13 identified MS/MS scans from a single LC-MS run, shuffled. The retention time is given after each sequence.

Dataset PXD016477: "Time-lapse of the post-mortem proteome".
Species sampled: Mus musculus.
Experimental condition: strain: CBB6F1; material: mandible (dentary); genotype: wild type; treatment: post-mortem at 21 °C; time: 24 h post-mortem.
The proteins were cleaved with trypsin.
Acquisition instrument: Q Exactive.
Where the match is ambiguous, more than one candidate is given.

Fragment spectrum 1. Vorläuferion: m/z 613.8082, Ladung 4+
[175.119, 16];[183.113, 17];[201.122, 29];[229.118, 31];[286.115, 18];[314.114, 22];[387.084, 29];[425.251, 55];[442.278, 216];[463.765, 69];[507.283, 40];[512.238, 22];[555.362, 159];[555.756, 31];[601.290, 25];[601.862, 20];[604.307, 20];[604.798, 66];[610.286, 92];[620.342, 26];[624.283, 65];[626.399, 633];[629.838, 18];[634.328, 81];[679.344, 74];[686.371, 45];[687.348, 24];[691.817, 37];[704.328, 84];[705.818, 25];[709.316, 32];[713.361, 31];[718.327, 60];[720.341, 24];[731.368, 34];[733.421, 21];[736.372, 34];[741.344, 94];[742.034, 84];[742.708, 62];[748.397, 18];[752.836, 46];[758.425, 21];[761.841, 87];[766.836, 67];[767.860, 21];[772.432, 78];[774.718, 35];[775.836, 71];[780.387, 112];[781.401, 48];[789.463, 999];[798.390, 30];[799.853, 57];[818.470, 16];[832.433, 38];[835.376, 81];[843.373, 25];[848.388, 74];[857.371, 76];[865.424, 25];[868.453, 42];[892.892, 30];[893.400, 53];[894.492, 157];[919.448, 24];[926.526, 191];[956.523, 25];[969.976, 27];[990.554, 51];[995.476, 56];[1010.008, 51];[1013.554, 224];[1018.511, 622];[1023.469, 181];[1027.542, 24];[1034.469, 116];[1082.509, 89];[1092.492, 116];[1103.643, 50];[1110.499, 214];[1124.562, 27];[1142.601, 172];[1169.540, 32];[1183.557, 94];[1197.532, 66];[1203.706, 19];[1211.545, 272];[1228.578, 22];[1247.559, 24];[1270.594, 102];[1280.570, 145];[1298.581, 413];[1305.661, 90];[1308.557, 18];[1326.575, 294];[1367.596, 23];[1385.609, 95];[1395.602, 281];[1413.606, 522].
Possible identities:
1) IDSTPYRQWYESHYALPLGR, confident, 99%
Ion assignments: 175.119 [y1], 201.122 [a2], 229.118 [b2], 425.251 [y4-NH3], 442.278 [y4], 463.765 [y8(2+)], 507.283 [y9(2+)], 555.362 [y5], 626.399 [y6], 679.344 [y16(3+)], 720.341 [b11(2+)], 731.368 [int. PYRQW], 742.034 [y18(3+)], 772.432 [y7-NH3], 780.387 [y19(3+)], 789.463 [y7], 926.526 [y8], 969.976 [y15(2+)], 1010.008 [y16-NH3(2+)], 1013.554 [y9], 1018.511 [y16(2+)], 1142.601 [y10], 1305.661 [y11]
RT: 85.1 min

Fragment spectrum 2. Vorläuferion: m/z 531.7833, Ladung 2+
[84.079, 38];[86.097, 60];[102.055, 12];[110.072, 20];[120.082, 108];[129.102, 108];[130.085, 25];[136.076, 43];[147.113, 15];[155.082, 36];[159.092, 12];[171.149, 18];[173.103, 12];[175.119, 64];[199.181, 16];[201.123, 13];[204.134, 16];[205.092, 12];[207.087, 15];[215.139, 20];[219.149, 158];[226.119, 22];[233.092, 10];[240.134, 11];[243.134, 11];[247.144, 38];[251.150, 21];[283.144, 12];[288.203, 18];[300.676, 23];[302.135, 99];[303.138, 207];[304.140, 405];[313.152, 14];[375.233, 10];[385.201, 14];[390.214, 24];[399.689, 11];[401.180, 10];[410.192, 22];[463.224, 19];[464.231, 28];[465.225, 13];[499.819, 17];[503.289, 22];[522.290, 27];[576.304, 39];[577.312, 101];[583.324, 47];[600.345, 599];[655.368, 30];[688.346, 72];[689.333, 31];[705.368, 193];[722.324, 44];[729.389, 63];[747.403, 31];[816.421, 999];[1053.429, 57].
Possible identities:
1) FVSEPQSIR, confident, 99%
Ion assignments: 86.097 [L/I immonium], 102.055 [E immonium], 120.082 [F immonium], 175.119 [y1], 201.123 [int. SI], 219.149 [a2], 226.119 [int. PQ], 247.144 [b2], 288.203 [y2], 300.676 [y5(2+)], 313.152 [int. PQS], 375.233 [y3], 463.224 [b4], 503.289 [y4], 583.324 [y5-NH3], 600.345 [y5], 729.389 [y6], 816.421 [y7]
RT: 50.9 min

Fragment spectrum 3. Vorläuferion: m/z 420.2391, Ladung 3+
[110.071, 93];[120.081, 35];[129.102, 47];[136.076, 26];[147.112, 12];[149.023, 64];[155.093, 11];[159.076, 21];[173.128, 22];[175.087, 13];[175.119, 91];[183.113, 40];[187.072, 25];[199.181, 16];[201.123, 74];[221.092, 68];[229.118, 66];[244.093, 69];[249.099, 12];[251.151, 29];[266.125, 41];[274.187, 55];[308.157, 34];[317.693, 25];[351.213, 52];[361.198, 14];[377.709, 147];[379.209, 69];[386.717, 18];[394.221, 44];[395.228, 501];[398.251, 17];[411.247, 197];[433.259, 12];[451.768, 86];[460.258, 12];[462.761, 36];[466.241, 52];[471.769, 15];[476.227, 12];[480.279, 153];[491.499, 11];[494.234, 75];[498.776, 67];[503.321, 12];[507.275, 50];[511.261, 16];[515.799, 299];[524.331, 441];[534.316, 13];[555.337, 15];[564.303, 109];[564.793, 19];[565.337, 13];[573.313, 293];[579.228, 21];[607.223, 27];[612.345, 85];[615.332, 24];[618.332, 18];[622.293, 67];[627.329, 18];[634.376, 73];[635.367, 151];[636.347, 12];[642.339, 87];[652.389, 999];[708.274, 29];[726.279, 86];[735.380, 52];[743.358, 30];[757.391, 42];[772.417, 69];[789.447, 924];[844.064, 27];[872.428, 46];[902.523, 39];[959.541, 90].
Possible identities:
1) LDAGLHQLHVR, confident, 99%
Ion assignments: 110.071 [H immonium], 159.076 [int. DA-CO], 175.119 [y1], 187.072 [int. DA], 201.123 [a2], 229.118 [b2], 244.093 [int. DAG], 251.151 [int. LH], 266.125 [int. HQ], 274.187 [y2], 379.209 [int. LHQ], 386.717 [y6-NH3(2+)], 394.221 [y3-NH3], 395.228 [y6(2+)], 411.247 [y3], 451.768 [y7(2+)], 471.769 [y8-NH3(2+)], 480.279 [y8(2+)], 515.799 [y9(2+)], 524.331 [y4], 564.303 [y10-H2O(2+)], 573.313 [y10(2+)], 635.367 [y5-NH3], 652.389 [y5], 735.380 [b7], 772.417 [y6-NH3], 789.447 [y6], 902.523 [y7]
RT: 52.7 min

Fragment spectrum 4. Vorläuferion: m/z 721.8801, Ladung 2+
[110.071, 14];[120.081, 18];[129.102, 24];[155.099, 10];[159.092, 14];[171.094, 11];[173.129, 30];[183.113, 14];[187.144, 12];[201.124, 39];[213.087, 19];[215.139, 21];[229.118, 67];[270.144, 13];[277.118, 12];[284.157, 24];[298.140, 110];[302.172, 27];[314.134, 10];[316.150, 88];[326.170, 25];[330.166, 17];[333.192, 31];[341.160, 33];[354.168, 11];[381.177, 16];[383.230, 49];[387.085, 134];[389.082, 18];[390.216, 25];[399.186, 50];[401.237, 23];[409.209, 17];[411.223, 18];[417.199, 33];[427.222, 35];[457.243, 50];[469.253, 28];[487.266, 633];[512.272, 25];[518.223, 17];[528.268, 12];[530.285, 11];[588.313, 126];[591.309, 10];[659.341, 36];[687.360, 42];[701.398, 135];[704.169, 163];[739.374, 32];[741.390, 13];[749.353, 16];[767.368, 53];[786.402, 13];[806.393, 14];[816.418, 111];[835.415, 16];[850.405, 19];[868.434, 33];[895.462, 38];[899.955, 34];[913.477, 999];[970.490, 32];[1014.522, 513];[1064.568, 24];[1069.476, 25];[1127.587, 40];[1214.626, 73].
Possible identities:
1) LDSITPDITPGWK, confident, 99%
Ion assignments: 129.102 [y1-H2O], 159.092 [W immonium], 187.144 [int. IT-CO], 201.124 [a2], 213.087 [int. PD], 215.139 [int. IT], 229.118 [b2], 298.140 [b3-H2O], 302.172 [int. SIT], 314.134 [int. TPD], 316.150 [b3], 326.170 [int. PDI], 330.166 [int. DIT], 333.192 [y2], 341.160 [int. PGW], 390.216 [y3], 411.223 [b4-H2O], 417.199 [int. DSIT], 427.222 [int. ITPD], 457.243 [y8(2+)], 469.253 [y4-H2O], 487.266 [y4], 512.272 [b5-H2O], 530.285 [b5], 588.313 [y5], 701.398 [y6], 816.418 [y7], 895.462 [y8-H2O], 913.477 [y8], 1014.522 [y9], 1214.626 [y11]
RT: 84.3 min

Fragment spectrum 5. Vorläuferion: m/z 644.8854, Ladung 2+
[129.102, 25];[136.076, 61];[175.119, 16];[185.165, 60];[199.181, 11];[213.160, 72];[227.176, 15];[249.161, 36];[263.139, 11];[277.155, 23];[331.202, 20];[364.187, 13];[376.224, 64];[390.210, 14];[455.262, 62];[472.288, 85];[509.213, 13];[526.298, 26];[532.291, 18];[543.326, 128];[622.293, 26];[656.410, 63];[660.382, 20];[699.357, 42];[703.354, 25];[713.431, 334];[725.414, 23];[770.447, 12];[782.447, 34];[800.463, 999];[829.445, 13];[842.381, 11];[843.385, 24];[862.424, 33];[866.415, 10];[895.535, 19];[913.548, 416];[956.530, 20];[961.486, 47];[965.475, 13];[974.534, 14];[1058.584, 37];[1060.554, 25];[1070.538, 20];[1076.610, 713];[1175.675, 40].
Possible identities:
1) IVYLSGIAPSIR, confident, 99%
Ion assignments: 136.076 [Y immonium], 175.119 [y1], 185.165 [a2], 213.160 [b2], 249.161 [int. YL-CO], 263.139 [int. VY], 277.155 [int. YL], 364.187 [int. YLS], 376.224 [b3], 455.262 [y4-NH3], 472.288 [y4], 526.298 [y5-NH3], 543.326 [y5], 656.410 [y6], 713.431 [y7], 782.447 [y8-H2O], 800.463 [y8], 895.535 [y9-H2O], 913.548 [y9], 1076.610 [y10], 1175.675 [y11]
RT: 87.4 min

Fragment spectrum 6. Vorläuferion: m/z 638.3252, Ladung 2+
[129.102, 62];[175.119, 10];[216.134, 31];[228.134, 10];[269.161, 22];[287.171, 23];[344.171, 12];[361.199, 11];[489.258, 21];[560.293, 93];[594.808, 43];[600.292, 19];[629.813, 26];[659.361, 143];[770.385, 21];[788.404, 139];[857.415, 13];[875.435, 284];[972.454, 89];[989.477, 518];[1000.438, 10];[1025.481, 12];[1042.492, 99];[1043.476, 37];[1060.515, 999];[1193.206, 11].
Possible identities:
1) SKANSEVAQWR, confident, 99%
Ion assignments: 175.119 [y1], 216.134 [b2], 269.161 [b3-H2O], 287.171 [b3], 344.171 [y2-NH3], 361.199 [y2], 489.258 [y3], 560.293 [y4], 594.808 [y10(2+)], 629.813 [precursor-NH3(2+)], 659.361 [y5], 788.404 [y6], 875.435 [y7], 972.454 [y8-NH3], 989.477 [y8], 1060.515 [y9]
RT: 42.4 min

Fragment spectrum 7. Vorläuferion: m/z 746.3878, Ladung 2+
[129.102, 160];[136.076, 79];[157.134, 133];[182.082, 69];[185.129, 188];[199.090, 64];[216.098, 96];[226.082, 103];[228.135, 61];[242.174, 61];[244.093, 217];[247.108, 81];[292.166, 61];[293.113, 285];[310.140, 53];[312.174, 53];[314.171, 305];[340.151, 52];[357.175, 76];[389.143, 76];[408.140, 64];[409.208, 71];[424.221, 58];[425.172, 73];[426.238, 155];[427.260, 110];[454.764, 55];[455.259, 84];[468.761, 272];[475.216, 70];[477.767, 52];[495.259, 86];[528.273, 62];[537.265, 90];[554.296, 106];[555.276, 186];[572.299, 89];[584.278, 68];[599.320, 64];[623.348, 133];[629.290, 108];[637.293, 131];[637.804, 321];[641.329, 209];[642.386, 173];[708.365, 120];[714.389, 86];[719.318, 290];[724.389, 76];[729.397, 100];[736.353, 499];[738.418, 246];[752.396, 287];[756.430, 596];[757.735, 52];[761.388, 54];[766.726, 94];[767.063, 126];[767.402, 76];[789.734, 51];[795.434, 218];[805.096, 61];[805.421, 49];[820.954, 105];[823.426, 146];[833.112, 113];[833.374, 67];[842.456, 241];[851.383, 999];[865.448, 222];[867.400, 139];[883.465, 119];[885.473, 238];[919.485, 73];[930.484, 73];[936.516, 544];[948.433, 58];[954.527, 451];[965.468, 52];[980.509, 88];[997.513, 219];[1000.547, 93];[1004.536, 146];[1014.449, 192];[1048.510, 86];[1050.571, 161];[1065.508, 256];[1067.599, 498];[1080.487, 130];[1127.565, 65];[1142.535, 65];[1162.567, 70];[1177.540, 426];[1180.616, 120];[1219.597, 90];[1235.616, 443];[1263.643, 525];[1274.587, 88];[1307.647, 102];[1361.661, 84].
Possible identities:
1) LAELKSNPTLNEY, confident, 99%
Ion assignments: 136.076 [Y immonium], 157.134 [a2], 182.082 [y1], 185.129 [b2], 293.113 [y2-H2O], 314.171 [b3], 357.175 [int. LNE], 408.140 [y3-NH3], 425.172 [y3], 426.238 [int. NPTL], 427.260 [b4], 468.761 [b9-H2O(2+)], 477.767 [b9(2+)], 555.276 [int. PTLNE], 642.386 [b6], 719.318 [y6-NH3], 736.353 [y6], 738.418 [b7-H2O], 756.430 [b7], 833.374 [y7-NH3], 936.516 [b9-H2O], 954.527 [b9], 1067.599 [b10], 1307.647 [y11], 1361.661 [y12-NH3]
RT: 66.6 min

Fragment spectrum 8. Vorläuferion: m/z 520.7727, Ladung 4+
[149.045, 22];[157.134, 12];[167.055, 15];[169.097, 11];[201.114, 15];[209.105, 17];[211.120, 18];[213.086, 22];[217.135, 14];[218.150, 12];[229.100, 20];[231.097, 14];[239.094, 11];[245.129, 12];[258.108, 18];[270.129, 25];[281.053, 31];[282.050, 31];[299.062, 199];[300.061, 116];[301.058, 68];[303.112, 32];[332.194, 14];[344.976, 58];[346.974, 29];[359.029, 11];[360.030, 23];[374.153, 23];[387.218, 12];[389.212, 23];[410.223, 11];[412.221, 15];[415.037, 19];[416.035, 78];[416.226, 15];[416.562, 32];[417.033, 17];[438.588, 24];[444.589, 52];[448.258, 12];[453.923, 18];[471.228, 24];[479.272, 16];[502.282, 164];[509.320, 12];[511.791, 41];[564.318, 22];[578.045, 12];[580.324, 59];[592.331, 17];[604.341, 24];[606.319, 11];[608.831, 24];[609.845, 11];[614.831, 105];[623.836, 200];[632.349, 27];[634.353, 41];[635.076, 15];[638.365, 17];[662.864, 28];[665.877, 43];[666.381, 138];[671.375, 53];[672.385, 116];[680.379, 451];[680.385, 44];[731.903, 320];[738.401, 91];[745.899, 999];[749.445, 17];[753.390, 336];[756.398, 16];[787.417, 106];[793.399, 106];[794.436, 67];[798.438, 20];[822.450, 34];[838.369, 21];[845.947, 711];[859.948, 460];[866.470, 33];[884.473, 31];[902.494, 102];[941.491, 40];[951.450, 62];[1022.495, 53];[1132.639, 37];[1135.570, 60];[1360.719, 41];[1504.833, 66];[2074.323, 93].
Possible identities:
1) ARPALEDLRHSLMPMLET, confident, 99%
Ion assignments: 169.097 [int. PA], 211.120 [b2-NH3], 229.100 [int. MP], 231.097 [y2-H2O], 387.218 [b10(3+)], 416.226 [b11(3+)], 453.923 [b12(3+)], 471.228 [int. PMLE], 509.320 [b5], 511.791 [b9(2+)], 580.324 [b10(2+)], 614.831 [b11-H2O(2+)], 623.836 [b11(2+)], 638.365 [b6], 671.375 [b12-H2O(2+)], 680.379 [b12(2+)], 745.899 [b13(2+)], 753.390 [b7], 794.436 [b14(2+)], 859.948 [b15(2+)], 866.470 [b8]
RT: 93.7 min

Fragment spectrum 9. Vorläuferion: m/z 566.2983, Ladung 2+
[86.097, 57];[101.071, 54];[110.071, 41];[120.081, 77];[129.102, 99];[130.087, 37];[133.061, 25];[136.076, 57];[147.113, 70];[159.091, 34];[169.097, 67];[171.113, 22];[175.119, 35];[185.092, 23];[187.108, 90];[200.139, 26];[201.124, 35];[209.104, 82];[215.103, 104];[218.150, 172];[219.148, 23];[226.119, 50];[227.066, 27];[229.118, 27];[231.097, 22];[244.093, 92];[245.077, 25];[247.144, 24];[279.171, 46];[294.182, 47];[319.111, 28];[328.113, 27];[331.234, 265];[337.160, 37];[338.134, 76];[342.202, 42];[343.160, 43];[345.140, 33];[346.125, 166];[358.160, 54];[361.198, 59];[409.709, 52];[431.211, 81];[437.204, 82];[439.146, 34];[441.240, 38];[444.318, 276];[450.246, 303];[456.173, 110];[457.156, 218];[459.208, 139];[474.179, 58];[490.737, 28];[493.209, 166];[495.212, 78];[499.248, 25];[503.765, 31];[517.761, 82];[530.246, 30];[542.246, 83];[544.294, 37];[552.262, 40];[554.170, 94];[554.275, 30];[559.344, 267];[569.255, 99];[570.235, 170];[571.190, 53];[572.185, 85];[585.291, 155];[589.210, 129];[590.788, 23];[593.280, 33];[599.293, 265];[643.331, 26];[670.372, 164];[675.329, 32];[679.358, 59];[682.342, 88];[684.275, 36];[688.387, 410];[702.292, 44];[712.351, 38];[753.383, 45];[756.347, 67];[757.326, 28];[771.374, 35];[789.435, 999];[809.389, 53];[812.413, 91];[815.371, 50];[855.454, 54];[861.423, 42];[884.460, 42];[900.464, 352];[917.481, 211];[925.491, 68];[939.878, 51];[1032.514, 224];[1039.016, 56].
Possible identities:
1) VDQTEDILAK, confident, 99%
Ion assignments: 86.097 [L/I immonium], 101.071 [Q immonium], 129.102 [y1-H2O], 130.087 [y1-NH3], 147.113 [y1], 187.108 [a2], 200.139 [y2-H2O], 201.124 [y2-NH3], 215.103 [b2], 218.150 [y2], 227.066 [int. ED-H2O], 229.118 [int. DI], 231.097 [int. TE], 244.093 [int. DQ], 245.077 [int. ED], 328.113 [int. TED-H2O], 331.234 [y3], 342.202 [int. DIL], 343.160 [b3], 345.140 [int. DQT], 346.125 [int. TED], 358.160 [int. EDI], 444.318 [y4], 450.246 [y8-H2O(2+)], 459.208 [int. TEDI], 474.179 [int. DQTE], 559.344 [y5], 670.372 [y6-H2O], 688.387 [y6], 789.435 [y7], 900.464 [y8-NH3], 1032.514 [y9]
RT: 54.6 min

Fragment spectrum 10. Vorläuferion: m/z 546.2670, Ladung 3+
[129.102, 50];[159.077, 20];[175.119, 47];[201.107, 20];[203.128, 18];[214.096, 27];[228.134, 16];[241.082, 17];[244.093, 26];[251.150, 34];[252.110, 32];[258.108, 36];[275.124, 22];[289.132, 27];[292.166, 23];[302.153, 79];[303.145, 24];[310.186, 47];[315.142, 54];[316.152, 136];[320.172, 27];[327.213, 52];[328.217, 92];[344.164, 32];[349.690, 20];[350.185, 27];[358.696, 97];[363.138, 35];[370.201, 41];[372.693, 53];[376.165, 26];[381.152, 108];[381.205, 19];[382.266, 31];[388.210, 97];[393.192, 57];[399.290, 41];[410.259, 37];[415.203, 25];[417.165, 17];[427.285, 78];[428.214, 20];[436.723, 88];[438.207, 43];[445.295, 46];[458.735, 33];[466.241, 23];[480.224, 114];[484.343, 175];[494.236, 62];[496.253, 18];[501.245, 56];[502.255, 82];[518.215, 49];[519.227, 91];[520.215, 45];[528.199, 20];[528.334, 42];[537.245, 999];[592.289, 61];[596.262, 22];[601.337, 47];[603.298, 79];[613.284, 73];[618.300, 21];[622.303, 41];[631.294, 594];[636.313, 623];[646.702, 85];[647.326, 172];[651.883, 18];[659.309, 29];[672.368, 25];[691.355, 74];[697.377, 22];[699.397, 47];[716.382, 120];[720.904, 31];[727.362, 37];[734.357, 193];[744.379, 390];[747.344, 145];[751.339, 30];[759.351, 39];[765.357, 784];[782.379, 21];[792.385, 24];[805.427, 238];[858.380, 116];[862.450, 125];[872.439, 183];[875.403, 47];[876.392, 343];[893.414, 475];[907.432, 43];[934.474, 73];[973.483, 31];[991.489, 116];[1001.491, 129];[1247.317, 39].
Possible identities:
1) LHHNEIQEVGSSMR, confident, 99%
Ion assignments: 175.119 [y1], 244.093 [int. NE], 251.150 [b2], 252.110 [int. HN], 258.108 [int. QE], 275.124 [int. HH], 289.132 [y2-NH3], 316.152 [b5(2+)], 363.138 [int. HNE-H2O], 370.201 [b3-H2O], 372.693 [b6(2+)], 376.165 [y3-NH3], 381.152 [int. HNE], 388.210 [b3], 393.192 [y3], 428.214 [b7-NH3(2+)], 436.723 [b7(2+)], 438.207 [y8-H2O(2+)], 480.224 [y4], 494.236 [int. HNEI], 501.245 [b8(2+)], 502.255 [b4], 518.215 [int. HHNE], 520.215 [y5-NH3], 537.245 [y5], 603.298 [a5], 613.284 [b5-H2O], 618.300 [y6-H2O], 631.294 [b5], 636.313 [y6], 716.382 [a6], 744.379 [b6], 747.344 [y7-H2O], 765.357 [y7], 872.439 [b7], 875.403 [y8-H2O], 876.392 [y8-NH3], 893.414 [y8]
RT: 45.5 min

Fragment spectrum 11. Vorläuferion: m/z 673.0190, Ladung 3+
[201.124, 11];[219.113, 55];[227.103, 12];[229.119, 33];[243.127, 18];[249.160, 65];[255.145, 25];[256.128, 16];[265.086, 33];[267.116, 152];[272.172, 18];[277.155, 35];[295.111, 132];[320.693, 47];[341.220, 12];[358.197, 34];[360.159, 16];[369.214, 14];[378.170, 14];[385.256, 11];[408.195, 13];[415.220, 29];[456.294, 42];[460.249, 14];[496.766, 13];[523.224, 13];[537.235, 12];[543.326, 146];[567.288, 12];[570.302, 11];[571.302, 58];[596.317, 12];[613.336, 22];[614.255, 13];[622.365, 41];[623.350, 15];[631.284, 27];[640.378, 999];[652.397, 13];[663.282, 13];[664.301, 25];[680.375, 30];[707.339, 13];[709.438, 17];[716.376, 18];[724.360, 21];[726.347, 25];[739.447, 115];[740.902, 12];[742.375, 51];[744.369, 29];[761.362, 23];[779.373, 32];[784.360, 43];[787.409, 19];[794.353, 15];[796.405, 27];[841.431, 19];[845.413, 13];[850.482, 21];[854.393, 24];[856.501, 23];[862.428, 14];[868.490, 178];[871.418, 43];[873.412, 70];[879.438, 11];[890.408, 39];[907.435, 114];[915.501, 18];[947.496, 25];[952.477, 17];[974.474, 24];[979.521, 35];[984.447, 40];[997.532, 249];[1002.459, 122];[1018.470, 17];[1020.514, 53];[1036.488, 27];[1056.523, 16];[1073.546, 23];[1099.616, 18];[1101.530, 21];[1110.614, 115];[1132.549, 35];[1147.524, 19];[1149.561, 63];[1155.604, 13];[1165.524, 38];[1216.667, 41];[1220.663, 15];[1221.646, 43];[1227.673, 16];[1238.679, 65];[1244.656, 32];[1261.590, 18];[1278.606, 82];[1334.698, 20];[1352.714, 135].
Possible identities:
1) LYMEKNQLEEVPSALPR, confident, 99%
Ion assignments: 201.124 [int. EV-CO], 229.119 [int. EV], 249.160 [a2], 255.145 [y2-NH3], 256.128 [int. PSA], 267.116 [int. YM-CO], 272.172 [y2], 277.155 [b2], 295.111 [int. YM], 320.693 [y6(2+)], 369.214 [int. PSAL], 385.256 [y3], 408.195 [b3], 456.294 [y4], 537.235 [b4], 543.326 [y5], 622.365 [y6-H2O], 623.350 [y6-NH3], 640.378 [y6], 739.447 [y7], 761.362 [b6-H2O], 779.373 [b6], 850.482 [y8-H2O], 868.490 [y8], 879.438 [a7], 890.408 [b7-NH3], 907.435 [b7], 952.477 [y16(2+)], 979.521 [y9-H2O], 997.532 [y9], 1020.514 [b8], 1110.614 [y10], 1149.561 [b9], 1220.663 [y11-H2O], 1221.646 [y11-NH3], 1238.679 [y11], 1278.606 [b10], 1334.698 [y12-H2O], 1352.714 [y12]
RT: 76.6 min

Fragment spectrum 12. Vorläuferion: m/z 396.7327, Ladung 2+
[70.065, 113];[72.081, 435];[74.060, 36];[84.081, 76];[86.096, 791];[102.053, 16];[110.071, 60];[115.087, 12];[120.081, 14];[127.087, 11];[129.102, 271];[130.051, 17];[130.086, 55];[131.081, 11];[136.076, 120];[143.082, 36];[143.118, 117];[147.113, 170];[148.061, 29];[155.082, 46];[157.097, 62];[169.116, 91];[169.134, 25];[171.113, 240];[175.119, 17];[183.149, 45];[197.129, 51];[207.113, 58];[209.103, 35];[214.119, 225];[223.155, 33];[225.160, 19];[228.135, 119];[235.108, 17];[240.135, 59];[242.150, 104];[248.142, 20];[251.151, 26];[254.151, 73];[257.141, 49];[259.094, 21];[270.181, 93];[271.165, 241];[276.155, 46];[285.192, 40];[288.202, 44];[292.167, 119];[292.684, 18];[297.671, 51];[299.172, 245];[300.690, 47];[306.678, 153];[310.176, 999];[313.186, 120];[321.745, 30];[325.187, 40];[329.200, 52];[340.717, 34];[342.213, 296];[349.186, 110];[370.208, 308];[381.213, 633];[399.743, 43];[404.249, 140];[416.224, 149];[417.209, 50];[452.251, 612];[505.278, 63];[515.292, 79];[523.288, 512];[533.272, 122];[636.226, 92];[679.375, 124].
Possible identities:
1) LGVAAAYK, confident, 99%
Ion assignments: 72.081 [V immonium], 84.081 [K-NH3 immonium], 86.096 [L/I immonium], 115.087 [int. AA-CO], 129.102 [y1-H2O], 130.086 [y1-NH3], 136.076 [Y immonium], 143.082 [int. AA], 143.118 [a2], 147.113 [y1], 157.097 [int. GV], 171.113 [b2], 207.113 [int. AY-CO], 214.119 [int. AAA], 228.135 [int. GVA], 235.108 [int. AY], 242.150 [int. VAA], 270.181 [b3], 292.167 [y2-H2O], 299.172 [int. GVAA], 310.176 [y2], 313.186 [int. VAAA], 381.213 [y3], 452.251 [y4], 523.288 [y5], 679.375 [y7]
RT: 48.1 min

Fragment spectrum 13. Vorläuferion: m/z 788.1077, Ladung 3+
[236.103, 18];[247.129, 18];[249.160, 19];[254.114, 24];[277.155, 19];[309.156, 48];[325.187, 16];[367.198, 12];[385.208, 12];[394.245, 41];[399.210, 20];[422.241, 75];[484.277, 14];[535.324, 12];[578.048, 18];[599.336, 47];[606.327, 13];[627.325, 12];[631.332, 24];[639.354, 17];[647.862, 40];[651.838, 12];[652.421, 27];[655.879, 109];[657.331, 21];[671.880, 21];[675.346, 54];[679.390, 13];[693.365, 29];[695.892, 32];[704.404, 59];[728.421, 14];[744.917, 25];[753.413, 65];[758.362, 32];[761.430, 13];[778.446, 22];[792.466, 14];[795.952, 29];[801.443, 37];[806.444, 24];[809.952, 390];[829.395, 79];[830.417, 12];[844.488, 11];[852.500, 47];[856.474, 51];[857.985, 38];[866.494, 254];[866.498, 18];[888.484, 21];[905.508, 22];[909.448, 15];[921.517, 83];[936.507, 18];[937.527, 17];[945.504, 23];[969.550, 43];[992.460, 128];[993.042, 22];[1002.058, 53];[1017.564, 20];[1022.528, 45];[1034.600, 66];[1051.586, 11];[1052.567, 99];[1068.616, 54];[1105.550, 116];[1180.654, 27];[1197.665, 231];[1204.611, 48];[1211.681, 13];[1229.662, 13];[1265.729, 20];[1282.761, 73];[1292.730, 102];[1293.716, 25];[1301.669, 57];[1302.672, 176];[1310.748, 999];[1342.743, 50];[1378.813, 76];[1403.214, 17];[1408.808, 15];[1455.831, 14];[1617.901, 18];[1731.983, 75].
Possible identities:
1) LYISKNHLVEIPPNLPSSLVE, confident, 99%
Ion assignments: 247.129 [y2], 249.160 [a2], 277.155 [b2], 309.156 [int. PPN], 325.187 [int. PNL], 385.208 [int. LPSS], 422.241 [int. IPPN], 484.277 [int. PSSLV], 599.336 [b10(2+)], 606.327 [int. PPNLPS], 631.332 [y6], 655.879 [b11(2+)], 695.892 [b12-NH3(2+)], 704.404 [b12(2+)], 801.443 [b14-NH3(2+)], 809.952 [b14(2+)], 856.474 [b7], 857.985 [b15-NH3(2+)], 866.494 [b15(2+)], 969.550 [b8], 993.042 [b18-H2O(2+)], 1002.058 [b18(2+)], 1051.586 [b9-NH3], 1052.567 [y10], 1068.616 [b9], 1197.665 [b10], 1282.761 [a11], 1292.730 [b11-H2O], 1293.716 [b11-NH3], 1310.748 [b11], 1731.983 [b15]
RT: 97.7 min